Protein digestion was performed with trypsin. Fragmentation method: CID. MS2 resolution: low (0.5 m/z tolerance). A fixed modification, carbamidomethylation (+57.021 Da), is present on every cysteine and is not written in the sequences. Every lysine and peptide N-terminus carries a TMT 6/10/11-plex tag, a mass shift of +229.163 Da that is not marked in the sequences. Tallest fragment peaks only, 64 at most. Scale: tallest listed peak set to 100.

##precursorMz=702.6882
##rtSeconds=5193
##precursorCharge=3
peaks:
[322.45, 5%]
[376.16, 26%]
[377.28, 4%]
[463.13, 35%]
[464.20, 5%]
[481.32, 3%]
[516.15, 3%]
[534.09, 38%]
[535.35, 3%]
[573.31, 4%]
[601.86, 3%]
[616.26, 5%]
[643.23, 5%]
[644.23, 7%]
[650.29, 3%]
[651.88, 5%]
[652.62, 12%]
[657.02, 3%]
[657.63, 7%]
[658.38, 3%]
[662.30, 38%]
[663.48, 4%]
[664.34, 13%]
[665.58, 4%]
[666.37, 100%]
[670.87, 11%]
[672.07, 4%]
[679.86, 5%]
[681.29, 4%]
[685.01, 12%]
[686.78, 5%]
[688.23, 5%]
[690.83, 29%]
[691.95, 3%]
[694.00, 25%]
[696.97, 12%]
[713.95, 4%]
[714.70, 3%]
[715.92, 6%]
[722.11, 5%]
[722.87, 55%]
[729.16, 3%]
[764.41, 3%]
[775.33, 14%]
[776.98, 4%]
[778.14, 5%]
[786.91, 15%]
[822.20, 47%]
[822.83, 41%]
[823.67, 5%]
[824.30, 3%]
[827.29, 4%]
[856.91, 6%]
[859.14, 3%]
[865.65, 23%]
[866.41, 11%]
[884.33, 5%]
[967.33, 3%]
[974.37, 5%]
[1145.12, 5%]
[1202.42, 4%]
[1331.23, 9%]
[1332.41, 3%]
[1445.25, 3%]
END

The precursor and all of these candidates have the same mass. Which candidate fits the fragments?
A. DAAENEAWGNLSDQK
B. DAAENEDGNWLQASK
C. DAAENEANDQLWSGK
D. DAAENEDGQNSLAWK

Candidate B: DAAENEDGNWLQASK.

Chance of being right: 99%
Interpreted peaks: 376.16 (y1), 377.28 (y1 13C), 463.13 (y2), 464.20 (y2 13C), 481.32 (y6++), 534.09 (y3), 573.31 (b9++), 616.26 (b4), 644.23 (y4-H2O), 662.30 (y4), 663.48 (y4 13C), 666.37 (b10++), 696.97 (precursor-H2O+++), 722.87 (b11++), 775.33 (y5), 786.91 (b12++), 822.20 (b13++), 859.14 (b6), 865.65 (b14++), 974.37 (b7)